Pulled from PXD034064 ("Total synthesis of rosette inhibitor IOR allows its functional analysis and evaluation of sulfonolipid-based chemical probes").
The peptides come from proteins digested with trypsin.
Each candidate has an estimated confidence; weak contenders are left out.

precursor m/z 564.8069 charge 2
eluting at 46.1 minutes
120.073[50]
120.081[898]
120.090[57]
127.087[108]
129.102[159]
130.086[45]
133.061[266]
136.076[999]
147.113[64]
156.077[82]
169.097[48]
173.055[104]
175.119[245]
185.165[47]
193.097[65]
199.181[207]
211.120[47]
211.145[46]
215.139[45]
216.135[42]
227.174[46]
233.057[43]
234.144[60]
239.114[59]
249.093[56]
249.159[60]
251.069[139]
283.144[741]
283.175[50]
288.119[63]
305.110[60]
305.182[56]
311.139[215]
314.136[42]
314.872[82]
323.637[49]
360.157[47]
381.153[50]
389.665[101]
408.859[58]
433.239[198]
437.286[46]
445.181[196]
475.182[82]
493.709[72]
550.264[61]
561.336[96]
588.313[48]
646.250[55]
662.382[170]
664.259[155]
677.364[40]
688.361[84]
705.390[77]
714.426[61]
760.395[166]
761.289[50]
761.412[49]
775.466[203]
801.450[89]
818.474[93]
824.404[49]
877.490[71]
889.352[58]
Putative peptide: FYLTK[Carbamyl]GAASK
Est. probability: 45%
Lower-ranked matches: [Carbamyl]-FYLTKGAASK [5%]
The peaks do not settle the modification site.
Neutral mass: 1127.599 Da
Fragment assignments under the best match:
120.073[50] = unassigned
120.081[898] = imm. F
120.090[57] = unassigned
127.087[108] = unassigned
129.102[159] = y1-H2O
130.086[45] = y1-NH3
133.061[266] = unassigned
136.076[999] = imm. Y
147.113[64] = y1
156.077[82] = unassigned
169.097[48] = unassigned
173.055[104] = unassigned
175.119[245] = unassigned
185.165[47] = unassigned
193.097[65] = unassigned
199.181[207] = unassigned
211.120[47] = unassigned
211.145[46] = unassigned
215.139[45] = int LT
216.135[42] = y2-H2O
227.174[46] = unassigned
233.057[43] = unassigned
234.144[60] = y2
239.114[59] = unassigned
249.093[56] = unassigned
249.159[60] = unassigned
251.069[139] = unassigned
283.144[741] = a2
283.175[50] = unassigned
288.119[63] = unassigned
305.110[60] = unassigned
305.182[56] = y3
311.139[215] = b2
314.136[42] = unassigned
314.872[82] = unassigned
323.637[49] = unassigned
360.157[47] = unassigned
381.153[50] = unassigned
389.665[101] = unassigned
408.859[58] = unassigned
433.239[198] = y5
437.286[46] = unassigned
445.181[196] = unassigned
475.182[82] = unassigned
493.709[72] = unassigned
550.264[61] = unassigned
561.336[96] = unassigned
588.313[48] = unassigned
646.250[55] = unassigned
662.382[170] = unassigned
664.259[155] = unassigned
677.364[40] = unassigned
688.361[84] = y7-NH3
705.390[77] = y7
714.426[61] = unassigned
760.395[166] = unassigned
761.289[50] = unassigned
761.412[49] = unassigned
775.466[203] = unassigned
801.450[89] = y8-NH3
818.474[93] = y8
824.404[49] = unassigned
877.490[71] = unassigned
889.352[58] = unassigned